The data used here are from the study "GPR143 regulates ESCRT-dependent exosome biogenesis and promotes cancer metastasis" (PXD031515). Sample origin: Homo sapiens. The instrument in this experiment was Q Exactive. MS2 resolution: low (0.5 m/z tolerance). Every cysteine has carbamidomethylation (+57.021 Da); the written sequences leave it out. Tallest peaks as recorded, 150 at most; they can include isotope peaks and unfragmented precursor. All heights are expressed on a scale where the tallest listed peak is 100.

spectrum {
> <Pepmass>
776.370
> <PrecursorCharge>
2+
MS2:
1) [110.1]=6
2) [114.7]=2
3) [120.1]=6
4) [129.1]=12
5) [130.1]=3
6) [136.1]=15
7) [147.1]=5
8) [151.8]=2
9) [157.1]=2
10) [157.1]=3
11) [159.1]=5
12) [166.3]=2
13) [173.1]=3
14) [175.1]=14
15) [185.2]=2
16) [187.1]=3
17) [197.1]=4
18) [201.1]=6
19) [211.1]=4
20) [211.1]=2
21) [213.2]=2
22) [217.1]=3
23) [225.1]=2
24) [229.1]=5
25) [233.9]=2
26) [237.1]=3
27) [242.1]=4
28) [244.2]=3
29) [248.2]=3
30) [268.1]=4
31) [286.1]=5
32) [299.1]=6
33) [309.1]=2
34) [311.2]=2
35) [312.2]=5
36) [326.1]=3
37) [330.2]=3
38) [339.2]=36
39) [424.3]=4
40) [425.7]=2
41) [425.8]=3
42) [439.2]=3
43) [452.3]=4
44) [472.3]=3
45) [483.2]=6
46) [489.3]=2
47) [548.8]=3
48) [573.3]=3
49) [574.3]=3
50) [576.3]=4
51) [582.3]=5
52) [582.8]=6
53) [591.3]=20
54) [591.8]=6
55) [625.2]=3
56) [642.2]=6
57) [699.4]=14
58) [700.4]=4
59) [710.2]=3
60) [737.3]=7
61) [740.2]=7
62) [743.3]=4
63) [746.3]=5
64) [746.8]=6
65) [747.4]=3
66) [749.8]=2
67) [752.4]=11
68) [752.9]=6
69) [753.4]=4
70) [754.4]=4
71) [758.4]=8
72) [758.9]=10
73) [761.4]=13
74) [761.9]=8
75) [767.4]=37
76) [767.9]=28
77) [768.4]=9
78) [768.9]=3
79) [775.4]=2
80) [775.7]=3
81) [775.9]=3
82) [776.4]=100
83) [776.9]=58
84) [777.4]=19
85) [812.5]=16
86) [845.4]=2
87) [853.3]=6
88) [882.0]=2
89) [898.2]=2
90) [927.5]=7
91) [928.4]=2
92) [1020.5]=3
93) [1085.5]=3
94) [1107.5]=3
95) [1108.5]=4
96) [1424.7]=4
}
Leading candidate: QPLLEACDT(+79.97)LRR
Estimated confidence: weak
Competing matches: EVPEY(+79.97)LNHVSKR selected as M+1 [very weak]
The evidence is split between these peptides.
Precursor neutral mass: 1550.725 Da
Assigned peaks for the leading candidate:
767.4	parent-H2O(2+)
339.2	b(3)
812.5	b(7)
175.1	y(1)
927.5	b(8)
740.2	y(5)
642.2	y(5)-H3PO4
452.3	b(4)
424.3	a(4)
1108.5	b(9)
157.1	y(1)-H2O
625.2	y(4)
311.2	a(3)
928.4	b(8)+i